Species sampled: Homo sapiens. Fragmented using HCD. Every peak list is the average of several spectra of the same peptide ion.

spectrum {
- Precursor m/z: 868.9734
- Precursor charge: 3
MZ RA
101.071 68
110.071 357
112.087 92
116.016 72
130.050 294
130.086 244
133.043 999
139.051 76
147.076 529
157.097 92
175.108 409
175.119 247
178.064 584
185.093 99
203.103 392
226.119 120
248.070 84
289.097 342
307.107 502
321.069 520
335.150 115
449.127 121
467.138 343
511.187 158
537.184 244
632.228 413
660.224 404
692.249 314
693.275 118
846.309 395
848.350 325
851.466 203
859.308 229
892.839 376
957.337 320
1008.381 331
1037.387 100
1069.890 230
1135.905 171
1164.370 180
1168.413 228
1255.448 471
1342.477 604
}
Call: TTC(+57.02)C(+57.02)HPSC(+57.02)C(+57.02)VSSC(+57.02)C(+57.02)RPQC(+57.02)C(+57.02)Q - high
Modified residues: carbamidomethylation on C3, carbamidomethylation on C4, carbamidomethylation on C8, carbamidomethylation on C9, carbamidomethylation on C13, carbamidomethylation on C14, carbamidomethylation on C18 and carbamidomethylation on C19 | Chemical formula: C94H153N35O36S8 | Calculated mass: 2603.8983 Da | Share of listed intensity explained: 73% | Taxon: Homo sapiens
Ion assignments: y1 147.076 | y2 307.107 | y3 467.138 | y5 692.249 | y6 848.350 | y7 1008.381 | y8 1168.413 | y9 1255.448 | y10 1342.477 | b2 203.103 | b5 660.224 | b9 1164.370 | b10^2 632.228 | b15^2 957.337 | b17^2 1069.890 | y1-17 130.050 | y2-18 289.097 | y3-18 449.127 | b2-18 185.093 | a2 175.108 | PQ internal 226.119 | SC(+57.02) internal 248.070 | C(+57.02)C(+57.02) internal 321.069 | Q immonium 101.071 | H immonium 110.071 | R-17 immonium 112.087 | C(cam) immonium 133.043